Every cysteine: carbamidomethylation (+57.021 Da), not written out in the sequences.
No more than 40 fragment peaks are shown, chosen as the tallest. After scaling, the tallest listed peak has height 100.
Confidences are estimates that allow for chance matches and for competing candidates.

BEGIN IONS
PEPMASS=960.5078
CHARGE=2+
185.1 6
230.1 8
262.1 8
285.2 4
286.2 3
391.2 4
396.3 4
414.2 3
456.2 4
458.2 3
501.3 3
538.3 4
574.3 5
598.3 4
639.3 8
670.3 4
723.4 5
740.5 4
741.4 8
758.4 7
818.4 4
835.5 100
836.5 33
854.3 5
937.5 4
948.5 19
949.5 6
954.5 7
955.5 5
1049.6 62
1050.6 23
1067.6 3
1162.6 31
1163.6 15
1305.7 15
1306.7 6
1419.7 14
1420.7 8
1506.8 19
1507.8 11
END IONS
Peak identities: y7 (835.5) | y9 (1049.6) | y7 iso1 (836.5) | y10 (1162.6) | y9 iso1 (1050.6) | y8 (948.5) | y13 (1506.8) | y11 (1305.7) | y10 iso1 (1163.6) | y12 (1419.7) | y13 iso1 (1507.8) | b7-17 (741.4) | y2 (262.1) | y5 (639.3) | y12 iso1 (1420.7) | b9-18 (954.5) | b7 (758.4) | y8 iso1 (949.5) | y11 iso1 (1306.7) | b2 (185.1) | b8-17 (854.3) | y3 (391.2) | b4-18 (396.3) | y4 (538.3) | b6-17 (598.3) | b7-18 (740.5) | b5 (501.3) | b3 (286.2) | b10-18 (1067.6) | b4 (414.2)
Peptide call: LATQSNE[Methyl]ITIPVTFESR
How sure: 90%
Molecular formula: C84H138N22O29 | Calculated mass: 1919.0000 Da | Backbone bonds with an ion: 13 of 16 | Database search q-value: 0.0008 | From protein: Heat shock protein beta-1 (HSPB1, P04792) | Protein positions: 172-188 | Species: Homo sapiens | Residues whose order the peaks leave open: L1-A2, P11-V12, S16-R17

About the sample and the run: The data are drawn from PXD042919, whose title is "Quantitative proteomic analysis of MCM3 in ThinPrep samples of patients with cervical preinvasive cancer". organism=Homo sapiens. Conditions of this sample: material: cervical cytology cells (ThinPrep liquid-based sample); method: Orbitrap Fusion, DDA. Proteins were proteolysed with trypsin. Low-resolution MS/MS; allow 0.5 m/z on fragment masses.